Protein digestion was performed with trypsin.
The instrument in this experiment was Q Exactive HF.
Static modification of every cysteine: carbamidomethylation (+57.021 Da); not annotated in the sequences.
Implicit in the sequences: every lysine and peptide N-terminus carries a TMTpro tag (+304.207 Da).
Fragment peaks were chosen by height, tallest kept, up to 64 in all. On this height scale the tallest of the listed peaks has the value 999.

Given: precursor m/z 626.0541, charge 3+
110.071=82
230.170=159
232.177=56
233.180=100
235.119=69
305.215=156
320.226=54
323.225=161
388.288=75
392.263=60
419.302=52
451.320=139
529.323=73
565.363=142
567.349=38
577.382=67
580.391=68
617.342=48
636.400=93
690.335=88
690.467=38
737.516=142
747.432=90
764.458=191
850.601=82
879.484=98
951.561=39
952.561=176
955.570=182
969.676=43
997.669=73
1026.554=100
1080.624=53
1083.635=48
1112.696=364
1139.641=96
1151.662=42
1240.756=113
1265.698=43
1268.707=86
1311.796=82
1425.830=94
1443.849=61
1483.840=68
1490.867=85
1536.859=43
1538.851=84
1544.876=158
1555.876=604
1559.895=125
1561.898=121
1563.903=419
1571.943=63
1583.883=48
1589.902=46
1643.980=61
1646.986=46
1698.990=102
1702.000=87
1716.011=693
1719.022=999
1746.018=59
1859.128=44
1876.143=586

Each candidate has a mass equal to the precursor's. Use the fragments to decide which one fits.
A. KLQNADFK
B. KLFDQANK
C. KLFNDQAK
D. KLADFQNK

Choice B (KLFDQANK). b and y ions that find a matching peak: 6 for A, 14 for B, 8 for C and 8 for D.

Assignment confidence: confident
Labelled peaks:
- tag ion, 305.215
- y1, 451.320
- y2, 565.363
- y3, 636.400
- b1, 737.516
- y4-NH3, 747.432
- y4, 764.458
- b2, 850.601
- y5, 879.484
- a3, 969.676
- b3, 997.669
- y6, 1026.554
- b4, 1112.696
- y7, 1139.641
- b5, 1240.756
- b6, 1311.796
- b7, 1425.830
- prec, 1876.143